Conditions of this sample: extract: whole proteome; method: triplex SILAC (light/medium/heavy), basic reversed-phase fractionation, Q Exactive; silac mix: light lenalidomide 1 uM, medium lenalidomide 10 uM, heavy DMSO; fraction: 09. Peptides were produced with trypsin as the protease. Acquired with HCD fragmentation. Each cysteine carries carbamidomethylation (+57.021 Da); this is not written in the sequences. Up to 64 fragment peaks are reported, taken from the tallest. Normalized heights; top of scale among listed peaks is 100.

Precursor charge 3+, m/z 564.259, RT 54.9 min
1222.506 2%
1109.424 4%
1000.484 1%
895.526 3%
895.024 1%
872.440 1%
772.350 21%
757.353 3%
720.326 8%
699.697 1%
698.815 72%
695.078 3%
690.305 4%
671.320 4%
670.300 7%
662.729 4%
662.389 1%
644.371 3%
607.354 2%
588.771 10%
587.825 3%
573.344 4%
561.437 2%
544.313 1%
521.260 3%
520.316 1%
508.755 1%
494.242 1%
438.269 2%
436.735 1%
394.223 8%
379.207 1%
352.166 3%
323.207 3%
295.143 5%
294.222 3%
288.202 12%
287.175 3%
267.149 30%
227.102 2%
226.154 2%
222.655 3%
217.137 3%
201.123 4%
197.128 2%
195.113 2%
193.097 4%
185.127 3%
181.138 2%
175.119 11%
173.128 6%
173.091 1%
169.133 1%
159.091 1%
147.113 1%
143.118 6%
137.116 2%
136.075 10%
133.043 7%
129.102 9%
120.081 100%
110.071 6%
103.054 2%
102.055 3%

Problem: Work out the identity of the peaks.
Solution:
102.06	E immonium
120.08	F immonium
133.04	C(cam) immonium
136.08	Y immonium
175.12	y1
267.15	a2
287.18	y4(2+)
288.20	y2
295.14	b2
352.17	b3
394.22	y6(2+)
508.76	y8(2+)
573.34	y4
588.77	y9(2+)
670.30	y10(2+)
690.31	y11-17(2+)
698.82	y11(2+)
772.35	y12(2+)

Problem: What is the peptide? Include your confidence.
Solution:
1. FFGYCNDVDRELR	99%

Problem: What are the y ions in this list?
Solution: y1, y2, y4, y6, y8, y9, y10, y11 and y12.

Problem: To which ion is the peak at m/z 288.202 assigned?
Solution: The identity of the m/z 288.202 peak is y2: the last 2 residues (LR), charge 1+.

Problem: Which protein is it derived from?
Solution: COX assembly mitochondrial protein 2 homolog (CMC2, Q9NRP2), residues 33 to 45.

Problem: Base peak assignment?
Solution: The ion observed at m/z 120.081 is F immonium. It represents the immonium ion of phenylalanine.